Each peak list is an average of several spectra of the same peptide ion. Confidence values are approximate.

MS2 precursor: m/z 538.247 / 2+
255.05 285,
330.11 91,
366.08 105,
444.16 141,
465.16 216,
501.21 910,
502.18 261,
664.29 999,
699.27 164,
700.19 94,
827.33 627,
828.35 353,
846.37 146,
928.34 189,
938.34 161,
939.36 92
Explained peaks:
m/z 444.16: y4
m/z 501.21: y5
m/z 664.29: y6
m/z 827.33: y7
m/z 928.34: y8
m/z 465.16: y8^2
m/z 255.05: y2-NH3
m/z 502.18: y5 isotope
m/z 828.35: y7 isotope
ID: M[Oxidation]TYYGTAPR
Conf.: confident
PTMs: oxidation on M1; Backbone bonds with an ion: 5 of 8

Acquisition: In terms of species, the sample is from Zea mays. Precursors were fragmented using HCD. Expect fragment mass errors of up to 0.5 m/z.